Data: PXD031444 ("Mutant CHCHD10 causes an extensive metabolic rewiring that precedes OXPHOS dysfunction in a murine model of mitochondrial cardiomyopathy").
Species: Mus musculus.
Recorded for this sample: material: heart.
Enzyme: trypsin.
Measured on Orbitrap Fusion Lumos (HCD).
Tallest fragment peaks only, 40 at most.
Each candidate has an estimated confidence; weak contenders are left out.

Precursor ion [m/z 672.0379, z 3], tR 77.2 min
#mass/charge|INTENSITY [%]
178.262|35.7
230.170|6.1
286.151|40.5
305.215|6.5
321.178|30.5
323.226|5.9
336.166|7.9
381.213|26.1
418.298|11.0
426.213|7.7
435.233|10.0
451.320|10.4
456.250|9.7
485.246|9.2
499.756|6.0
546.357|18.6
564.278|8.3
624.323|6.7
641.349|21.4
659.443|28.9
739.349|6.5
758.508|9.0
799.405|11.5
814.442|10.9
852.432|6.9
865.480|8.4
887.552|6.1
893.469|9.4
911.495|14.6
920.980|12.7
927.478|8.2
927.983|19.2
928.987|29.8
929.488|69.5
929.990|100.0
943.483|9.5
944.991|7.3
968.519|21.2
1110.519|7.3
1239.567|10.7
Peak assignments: 286.151 y2, 485.246 y4, 641.349 y5, 321.178 y5(2+), 435.233 y7(2+), 499.756 y8(2+), 564.278 y9(2+), 418.298 b1, 546.357 b2, 659.443 b3, 758.508 b4, 887.552 b5, 624.323 y5-NH3, 739.349 y6-NH3, 852.432 y7-NH3, 1110.519 y9-NH3, 1239.567 y10-NH3, 911.495 b13-H2O(2+), 305.215 tag ion
Leading candidate: [TMTpro]-IQLVEEELDRAQE[Dehydrated]R
Match confidence: high, 85%
Alternative assignments: something unlisted [very low, 15%]
Modified residues: a TMTpro tag on the N-terminus and dehydration on E13
Chemical formula: C80[13C]7H145N23[15N]2O29
Theoretical neutral mass: 2013.0816 Da
Error: +5.1 ppm
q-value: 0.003